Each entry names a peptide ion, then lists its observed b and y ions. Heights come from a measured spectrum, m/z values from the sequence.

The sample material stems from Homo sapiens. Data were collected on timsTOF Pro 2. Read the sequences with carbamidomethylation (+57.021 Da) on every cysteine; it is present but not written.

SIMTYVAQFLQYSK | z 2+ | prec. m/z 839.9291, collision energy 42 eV
<pre>
	332.164[33] "b3"
	397.208[63] "y3"
	433.212[73] "b4"
	525.267[56] "y4"
	596.275[53] "b5"
	638.351[35] "y5"
	695.343[58] "b6"
	766.380[40] "b7"
	785.419[29] "y6"
	894.439[41] "b8"
	913.478[60] "y7"
	984.515[100] "y8"
	1041.507[14] "b9"
	1083.583[60] "y9"
	1154.591[6] "b10"
	1246.647[26] "y10"
	1347.694[34] "y11"
	1445.713[37] "b12"
</pre>

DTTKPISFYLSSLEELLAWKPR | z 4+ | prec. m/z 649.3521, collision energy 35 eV
<pre>
	272.172[65] "y2"
	372.200[30] "b7^2+"
	385.737[100] "y6^2+"
	400.267[73] "y3"
	442.279[36] "y7^2+"
	445.735[51] "b8^2+"
	527.266[49] "b9^2+"
	543.277[27] "b5"
	571.322[45] "y9^2+"
	586.346[20] "y4"
	627.864[44] "y10^2+"
	656.361[43] "b6"
	657.383[65] "y5"
	671.380[65] "y11^2+"
	714.896[87] "y12^2+"
	743.393[17] "b7"
	770.467[40] "y6"
	771.438[40] "y13^2+"
	852.970[46] "y14^2+"
	856.425[11] "b15^2+"
	883.551[38] "y7"
	890.462[75] "b8"
	1012.594[25] "y8"
	1053.525[27] "b9"
	1075.088[17] "y18^2+"
	1141.636[32] "y9"
</pre>

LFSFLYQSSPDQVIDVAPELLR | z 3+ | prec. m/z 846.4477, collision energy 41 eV
<pre>
	261.160[22] "b2"
	314.195[21] "y5^2+"
	348.192[20] "b3"
	495.260[11] "b4"
	513.303[22] "y9^2+"
	530.330[22] "y4"
	608.344[29] "b5"
	626.867[20] "y11^2+"
	627.382[80] "y5"
	698.420[96] "y6"
	732.906[28] "y13^2+"
	771.408[12] "b6"
	776.422[13] "y14^2+"
	797.488[21] "y7"
	883.968[9] "y16^2+"
	899.466[14] "b7"
	912.515[100] "y8"
	965.499[12] "y17^2+"
	986.498[25] "b8"
	1022.042[2] "y18^2+"
	1025.599[47] "y9"
	1073.530[17] "b9"
	1124.667[9] "y10"
	1252.726[17] "y11"
	1285.610[8] "b11"
	1413.668[13] "b12"
	1464.806[10] "y13"
	1512.737[13] "b13"
</pre>